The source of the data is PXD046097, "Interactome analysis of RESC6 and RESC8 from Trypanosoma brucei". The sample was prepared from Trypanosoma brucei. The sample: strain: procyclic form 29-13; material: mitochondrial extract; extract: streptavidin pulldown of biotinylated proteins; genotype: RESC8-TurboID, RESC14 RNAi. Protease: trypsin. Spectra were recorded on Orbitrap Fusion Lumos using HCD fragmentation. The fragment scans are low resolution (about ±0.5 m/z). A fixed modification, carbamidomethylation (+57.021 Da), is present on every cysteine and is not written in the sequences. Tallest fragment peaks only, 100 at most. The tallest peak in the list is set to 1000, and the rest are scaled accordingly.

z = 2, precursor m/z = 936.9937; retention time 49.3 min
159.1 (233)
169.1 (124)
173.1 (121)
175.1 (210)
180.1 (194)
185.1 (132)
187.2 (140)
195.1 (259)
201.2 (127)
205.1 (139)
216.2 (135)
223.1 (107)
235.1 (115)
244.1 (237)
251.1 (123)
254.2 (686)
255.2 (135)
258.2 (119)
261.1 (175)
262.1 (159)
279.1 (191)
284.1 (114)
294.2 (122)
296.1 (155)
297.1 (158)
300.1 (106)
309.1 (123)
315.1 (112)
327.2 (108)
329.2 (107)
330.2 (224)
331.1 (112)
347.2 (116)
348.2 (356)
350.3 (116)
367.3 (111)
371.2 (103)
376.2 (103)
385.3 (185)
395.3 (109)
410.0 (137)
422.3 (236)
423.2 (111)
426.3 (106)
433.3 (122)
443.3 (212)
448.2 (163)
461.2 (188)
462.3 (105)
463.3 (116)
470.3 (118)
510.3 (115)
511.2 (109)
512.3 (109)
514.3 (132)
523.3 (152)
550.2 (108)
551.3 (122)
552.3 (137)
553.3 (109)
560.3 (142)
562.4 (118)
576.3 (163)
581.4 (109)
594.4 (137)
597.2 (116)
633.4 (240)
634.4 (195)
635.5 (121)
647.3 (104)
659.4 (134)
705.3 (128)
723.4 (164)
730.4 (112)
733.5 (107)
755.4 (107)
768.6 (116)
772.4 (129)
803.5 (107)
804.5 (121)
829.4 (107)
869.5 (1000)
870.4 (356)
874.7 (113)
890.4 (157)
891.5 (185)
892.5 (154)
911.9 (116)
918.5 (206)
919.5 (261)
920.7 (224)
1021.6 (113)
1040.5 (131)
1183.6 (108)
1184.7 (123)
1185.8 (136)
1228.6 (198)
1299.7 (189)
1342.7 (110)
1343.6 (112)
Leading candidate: LM(ox)SLLASTGNPPNITAEK, probability 0.99
Mods: oxidation on M2; Elemental formula: C80H137N21O28S; Calculated monoisotopic mass: 1871.9663 Da; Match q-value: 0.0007; Source protein: Uncharacterized protein (Tb10.26.0440, Q389J4); Residues: 775-792; Species: Trypanosoma brucei; Neutral mass: 1871.973 Da
Fragment matches: 258.2 (y2-H2O), 261.1 (b2), 329.2 (y3-H2O), 330.2 (y3-NH3 or b3-H2O), 347.2 (y3), 348.2 (b3), 433.3 (a4), 443.3 (b4-H2O), 448.2 (y4), 461.2 (b4), 755.4 (y7-NH3), 772.4 (y7), 869.5 (y8), 870.4 (y8 isotope), 890.4 (b9), 1040.5 (y10), 1228.6 (y12), 1299.7 (y13)